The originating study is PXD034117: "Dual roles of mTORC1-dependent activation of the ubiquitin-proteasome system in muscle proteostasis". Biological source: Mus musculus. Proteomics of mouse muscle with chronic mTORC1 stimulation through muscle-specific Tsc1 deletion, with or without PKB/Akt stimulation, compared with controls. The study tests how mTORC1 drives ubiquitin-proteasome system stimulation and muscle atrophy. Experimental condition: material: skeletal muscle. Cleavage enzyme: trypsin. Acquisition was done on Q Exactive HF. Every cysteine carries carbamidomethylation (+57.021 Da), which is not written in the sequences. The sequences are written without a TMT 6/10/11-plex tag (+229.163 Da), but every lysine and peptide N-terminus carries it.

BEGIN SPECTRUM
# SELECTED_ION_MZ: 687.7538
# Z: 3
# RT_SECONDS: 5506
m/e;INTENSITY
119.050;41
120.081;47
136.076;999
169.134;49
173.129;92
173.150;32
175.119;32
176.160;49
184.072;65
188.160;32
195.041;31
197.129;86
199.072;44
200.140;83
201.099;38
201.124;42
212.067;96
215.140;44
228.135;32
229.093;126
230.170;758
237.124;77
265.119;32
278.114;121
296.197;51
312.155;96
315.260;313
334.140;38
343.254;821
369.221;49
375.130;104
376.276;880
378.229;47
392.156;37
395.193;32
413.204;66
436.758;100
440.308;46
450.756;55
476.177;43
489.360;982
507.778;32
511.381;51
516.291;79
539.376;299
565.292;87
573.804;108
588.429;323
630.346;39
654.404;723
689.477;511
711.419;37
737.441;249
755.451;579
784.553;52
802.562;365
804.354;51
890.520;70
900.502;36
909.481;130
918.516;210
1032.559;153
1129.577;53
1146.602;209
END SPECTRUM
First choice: IPVDTYNNILTVLK (99%)
Molecular formula: C90[13C]8H163N19[15N]2O26
Error: +5.3 ppm
Protein: Vacuolar protein sorting-associated protein 35 (Vps35, Q9EQH3)
Organism: Mus musculus
Observed mass: 2060.240 Da
Peak identities: 136.076: Y immonium; 169.134: int(PV-28); 173.129: int(TV-28); 197.129: int(PV); 200.140: int(NI-28); 201.099: int(NN-28); 201.124: int(TV); 215.140: int(LT); 228.135: int(NI); 229.093: int(NN); 230.170: intact tag; 237.124: int(TY-28); 265.119: int(TY); 278.114: int(YN); 312.155: int(PVD); 315.260: a1; 343.254: b1; 376.276: y1; 392.156: int(YNN); 413.204: int(PVDT); 440.308: b2; 489.360: y2; 511.381: a3; 539.376: b3; 588.429: y3; 654.404: b4; 689.477: y4; 737.441: b5-18; 755.451: b5; 784.553: y5-18; 802.562: y5; 890.520: a6; 900.502: b6-18; 918.516: b6; 1032.559: b7; 1129.577: b8-17; 1146.602: b8